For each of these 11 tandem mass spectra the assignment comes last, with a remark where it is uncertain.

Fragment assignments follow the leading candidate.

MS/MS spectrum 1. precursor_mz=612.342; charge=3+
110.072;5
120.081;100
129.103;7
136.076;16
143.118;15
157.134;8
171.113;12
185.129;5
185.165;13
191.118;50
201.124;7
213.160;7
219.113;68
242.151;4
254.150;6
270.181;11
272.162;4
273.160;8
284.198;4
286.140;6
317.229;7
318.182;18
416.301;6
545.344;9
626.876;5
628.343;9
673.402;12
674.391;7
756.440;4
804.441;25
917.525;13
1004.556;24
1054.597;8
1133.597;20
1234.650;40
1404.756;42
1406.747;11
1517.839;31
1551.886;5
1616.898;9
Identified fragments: 317.229: y2; 416.301: y3; 545.344: y4; 673.402: y5; 804.441: y6; 917.525: y7; 1004.556: y8; 1133.597: y9; 1234.650: y10; 1404.756: y12; 1517.839: y13; 1616.898: y14; 219.113: b2; 318.182: b3; 129.103: y1-18; 191.118: a2; 143.118: internal AV-28; 171.113: internal AV; 185.165: internal VL-28; 201.124: internal SL; 213.160: internal VL; 254.150: internal GLT-18; 270.181: internal VLG; 272.162: internal GLT; 284.198: internal AVL; 120.081: Imm-F
Peptide matches:
#1 FAVLGLTESLMQEVR[Methyl]K [0.85]
Molecular formula: C82H139N21O24S
Calculated monoisotopic mass: 1834.0023 Da
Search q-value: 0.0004

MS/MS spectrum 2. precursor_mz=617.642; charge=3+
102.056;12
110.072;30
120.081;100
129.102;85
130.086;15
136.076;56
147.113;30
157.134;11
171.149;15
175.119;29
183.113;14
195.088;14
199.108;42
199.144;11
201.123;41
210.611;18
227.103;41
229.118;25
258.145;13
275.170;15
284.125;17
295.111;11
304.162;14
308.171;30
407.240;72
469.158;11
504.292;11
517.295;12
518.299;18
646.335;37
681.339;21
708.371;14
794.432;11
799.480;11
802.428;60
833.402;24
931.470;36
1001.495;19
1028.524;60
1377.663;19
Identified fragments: 147.113: y1; 275.170: y2; 517.295: y4; 646.335: y5; 802.428: y7; 931.470: y8; 1028.524: y9; 295.111: b2; 469.158: b3; 129.102: y1-18; 130.086: y1-17; 258.145: y2-17; 284.125: internal PEG; 102.056: Imm-E; 120.081: Imm-F
Peptide matches:
#1 FM[+15.9949]C[+71.0371]LVAAPEGVEELQK [0.90]

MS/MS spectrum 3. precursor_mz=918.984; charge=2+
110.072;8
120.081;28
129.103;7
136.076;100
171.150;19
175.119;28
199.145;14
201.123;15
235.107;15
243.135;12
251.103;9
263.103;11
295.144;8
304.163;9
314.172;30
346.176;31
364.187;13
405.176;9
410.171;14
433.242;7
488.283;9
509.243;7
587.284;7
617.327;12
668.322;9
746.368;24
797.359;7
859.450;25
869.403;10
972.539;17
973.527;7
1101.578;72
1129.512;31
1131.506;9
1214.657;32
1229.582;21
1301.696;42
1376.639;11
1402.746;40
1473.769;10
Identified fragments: no assignments
Peptide matches: no reliable match

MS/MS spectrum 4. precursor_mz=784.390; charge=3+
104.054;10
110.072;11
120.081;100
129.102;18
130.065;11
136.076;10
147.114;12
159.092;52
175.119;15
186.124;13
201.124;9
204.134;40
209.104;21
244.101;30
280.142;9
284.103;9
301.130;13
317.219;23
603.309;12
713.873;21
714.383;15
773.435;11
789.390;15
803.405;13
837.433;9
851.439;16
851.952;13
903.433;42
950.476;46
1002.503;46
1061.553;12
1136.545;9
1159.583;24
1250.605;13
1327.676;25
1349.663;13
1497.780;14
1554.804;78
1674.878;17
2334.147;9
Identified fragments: 175.119: y1; 603.309: y5; 789.390: y6; 903.433: y7; 1002.503: y8; 803.405: b7; 950.476: b8; 1136.545: b9; 1250.605: b10; 1349.663: b11; 201.124: internal IS; 301.130: internal WN; 120.081: Imm-F; 136.076: Imm-Y; 159.092: Imm-W
Peptide matches:
#1 RPDYISAFWNVVNWDE[Methyl]VAR [0.55]
#2 RPDYISAFWNVVNWD[Methyl]EVAR [0.30]
The doubt is over which residue is modified.

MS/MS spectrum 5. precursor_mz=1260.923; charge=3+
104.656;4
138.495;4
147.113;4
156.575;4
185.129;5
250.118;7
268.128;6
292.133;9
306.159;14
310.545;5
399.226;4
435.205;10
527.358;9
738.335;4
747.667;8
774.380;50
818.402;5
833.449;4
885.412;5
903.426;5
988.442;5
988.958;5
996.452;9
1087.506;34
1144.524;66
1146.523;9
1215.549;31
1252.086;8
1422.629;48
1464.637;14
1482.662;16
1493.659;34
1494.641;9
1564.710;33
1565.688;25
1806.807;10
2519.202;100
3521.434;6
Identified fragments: 306.159: y2; 435.205: y3; 774.380: y6; 903.426: y7; 1087.506: y9; 1144.524: y10; 1422.629: y12; 1493.659: y13; 1564.710: y14; 1215.549: b12; 885.412: y7-18; 738.335: y13-18^2; 996.452: b10-18; 1482.662: b15-18; 185.129: internal LA; 399.226: internal PTSI
Peptide matches:
#1 AMTNLASHSTSNPTSIAQYGAIAAYN[Deamidated]GPSEPLEEMR [0.90]
Molecular formula: C160H250N44O58S2
Calculated monoisotopic mass: 3779.7407 Da
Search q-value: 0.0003

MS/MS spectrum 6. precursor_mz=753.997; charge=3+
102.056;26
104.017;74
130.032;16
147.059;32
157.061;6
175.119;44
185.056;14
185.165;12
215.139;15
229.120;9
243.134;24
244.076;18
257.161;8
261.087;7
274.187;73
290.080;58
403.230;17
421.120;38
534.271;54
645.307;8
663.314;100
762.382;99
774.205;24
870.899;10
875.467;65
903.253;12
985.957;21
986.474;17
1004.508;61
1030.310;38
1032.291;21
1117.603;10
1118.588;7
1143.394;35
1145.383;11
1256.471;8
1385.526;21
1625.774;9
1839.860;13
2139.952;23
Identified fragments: 175.119: y1; 274.187: y2; 403.230: y3; 534.271: y4; 663.314: y5; 762.382: y6; 875.467: y7; 1004.508: y8; 1625.774: y13; 870.899: y14^2; 1839.860: y15; 985.957: y16^2; 290.080: b2; 421.120: b3; 1030.310: b8; 1143.394: b9; 1256.471: b10; 1385.526: b11; 257.161: y2-17; 645.307: y5-18; 147.059: a1; 215.139: internal EL-28; 229.120: internal VE; 243.134: internal EL; 102.056: Imm-E
Peptide matches:
#1 C[Propionamide]DMVDDEELLELVEMEVR with a sodium ion in place of a proton (+21.982 Da) (unlocalised) [0.40]

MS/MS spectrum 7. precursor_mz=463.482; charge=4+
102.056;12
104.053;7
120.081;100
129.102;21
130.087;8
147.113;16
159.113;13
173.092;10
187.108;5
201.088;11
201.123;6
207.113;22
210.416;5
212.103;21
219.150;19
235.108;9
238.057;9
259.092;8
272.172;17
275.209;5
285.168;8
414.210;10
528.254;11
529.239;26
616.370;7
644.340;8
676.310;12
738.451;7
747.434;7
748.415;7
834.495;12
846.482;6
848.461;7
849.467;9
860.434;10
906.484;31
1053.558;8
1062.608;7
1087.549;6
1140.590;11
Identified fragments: 147.113: y1; 275.209: y2; 846.482: y7; 285.168: b2; 414.210: b3; 529.239: b4; 676.310: b5; 129.102: y1-18; 130.087: y1-17; 1087.549: y9-17; 102.056: Imm-E; 104.053: Imm-M; 120.081: Imm-F
Peptide matches:
#1 RQEN[Deamidated]FAEEVMNQVKK [0.95]
Molecular formula: C78H127N23O27S
Calculated monoisotopic mass: 1849.8992 Da
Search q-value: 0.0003

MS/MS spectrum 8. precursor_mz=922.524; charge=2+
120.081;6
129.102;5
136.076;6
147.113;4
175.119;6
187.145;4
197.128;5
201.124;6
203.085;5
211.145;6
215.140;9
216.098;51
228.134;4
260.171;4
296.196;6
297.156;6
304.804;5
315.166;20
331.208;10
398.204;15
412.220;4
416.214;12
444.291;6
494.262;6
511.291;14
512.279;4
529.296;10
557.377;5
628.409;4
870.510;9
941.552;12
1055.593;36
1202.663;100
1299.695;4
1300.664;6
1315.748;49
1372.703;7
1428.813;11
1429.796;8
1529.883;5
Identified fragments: 260.171: y2; 331.208: y3; 444.291: y4; 557.377: y5; 628.409: y6; 870.510: y8; 941.552: y9; 1055.593: y10; 1202.663: y11; 1315.748: y12; 1529.883: y14; 216.098: b2; 315.166: b3; 416.214: b4; 529.296: b5; 297.156: b3-18; 398.204: b4-18; 511.291: b5-18; 187.145: internal TL-28; 197.128: internal TL-18; 201.124: internal VT; 215.140: internal TL; 120.081: Imm-F
Peptide matches:
#1 TNVTLIFNANQALLAAR[Methyl] [0.60]

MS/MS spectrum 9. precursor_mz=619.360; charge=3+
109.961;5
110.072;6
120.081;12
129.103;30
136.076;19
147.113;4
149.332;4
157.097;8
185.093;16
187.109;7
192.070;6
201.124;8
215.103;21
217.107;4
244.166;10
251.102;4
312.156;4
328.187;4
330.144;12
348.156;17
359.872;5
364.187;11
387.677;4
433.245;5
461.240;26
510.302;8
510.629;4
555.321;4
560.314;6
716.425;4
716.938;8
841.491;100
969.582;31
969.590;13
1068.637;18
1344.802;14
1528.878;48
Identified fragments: 841.491: y8; 969.582: y9; 1344.802: y12; 716.425: y13^2; 1528.878: y14; 510.302: y14^3; 215.103: b2; 328.187: b3; 187.109: a2; 129.103: internal GV-28; 157.097: internal GV; 185.093: internal PS; 251.102: internal SY; 330.144: internal PSY-18; 348.156: internal PSY; 364.187: internal SYL; 461.240: internal IPSY; 136.076: Imm-Y
Peptide matches:
#1 VDIPSYLVKPGQTIGVR[Methyl] [0.30]

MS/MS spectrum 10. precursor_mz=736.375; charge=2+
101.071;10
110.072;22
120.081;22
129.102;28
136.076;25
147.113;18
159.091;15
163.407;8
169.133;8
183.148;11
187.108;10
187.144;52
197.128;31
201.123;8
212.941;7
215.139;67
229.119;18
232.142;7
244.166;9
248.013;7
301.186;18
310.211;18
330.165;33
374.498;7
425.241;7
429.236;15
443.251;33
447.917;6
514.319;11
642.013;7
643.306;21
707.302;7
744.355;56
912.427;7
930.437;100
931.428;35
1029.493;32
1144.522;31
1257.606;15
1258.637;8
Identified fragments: 147.113: y1; 244.166: y2; 301.186: y3; 643.306: y7; 744.355: y8; 930.437: y9; 1029.493: y10; 1144.522: y11; 1257.606: y12; 215.139: b2; 443.251: b4; 129.102: y1-18; 912.427: y9-18; 197.128: b2-18; 310.211: b3-18; 425.241: b4-18; 187.144: a2; 201.123: internal LD-28; 229.119: internal LD; 330.165: internal TLD; 429.236: internal TLDV; 159.091: Imm-W
Peptide matches:
#1 LTLDVWTDGST[Dehydrated]GPK [0.40]
#2 LTLDVWTD[Dehydrated]GSTGPK [0.40]
#3 LTLDVWTDGS[Dehydrated]TGPK [0.05]
The doubt is over which residue is modified.

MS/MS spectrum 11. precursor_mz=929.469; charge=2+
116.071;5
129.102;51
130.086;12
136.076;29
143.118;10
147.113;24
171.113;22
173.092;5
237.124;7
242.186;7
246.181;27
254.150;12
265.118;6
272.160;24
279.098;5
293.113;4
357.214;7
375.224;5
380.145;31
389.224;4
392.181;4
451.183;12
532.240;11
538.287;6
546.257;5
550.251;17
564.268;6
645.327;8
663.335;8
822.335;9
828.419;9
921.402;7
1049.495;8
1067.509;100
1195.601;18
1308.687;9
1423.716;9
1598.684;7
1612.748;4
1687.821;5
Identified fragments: 147.113: y1; 246.181: y2; 375.224: y3; 538.287: y4; 1067.509: y9; 1195.601: y10; 1308.687: y11; 1423.716: y12; 1687.821: y14; 171.113: b2; 272.160: b3; 550.251: b5; 663.335: b6; 1612.748: b14; 129.102: y1-18; 130.086: y1-17; 357.214: y3-18; 1049.495: y9-18; 254.150: b3-18; 532.240: b5-18; 645.327: b6-18; 143.118: a2; 173.092: internal AT; 237.124: internal TY-28; 242.186: internal LK; 265.118: internal TY; 279.098: internal YD; 293.113: internal YE; 380.145: internal TYD; 392.181: internal YDL; 451.183: internal ATYD; 136.076: Imm-Y
Peptide matches:
#1 VATYDLKPE[Methyl]MSAYEVK [0.80]

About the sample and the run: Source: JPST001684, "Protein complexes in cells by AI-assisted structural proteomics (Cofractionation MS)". The origin of the sample is Bacillus subtilis subsp. subtilis str. 168. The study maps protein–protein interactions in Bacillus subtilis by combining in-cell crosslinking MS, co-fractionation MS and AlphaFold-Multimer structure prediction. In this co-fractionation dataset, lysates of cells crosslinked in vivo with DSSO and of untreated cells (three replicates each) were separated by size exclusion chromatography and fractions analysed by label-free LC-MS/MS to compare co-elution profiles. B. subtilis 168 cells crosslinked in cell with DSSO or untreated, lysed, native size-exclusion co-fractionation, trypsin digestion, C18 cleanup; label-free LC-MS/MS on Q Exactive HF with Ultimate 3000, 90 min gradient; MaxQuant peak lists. For digestion, trypsin was used.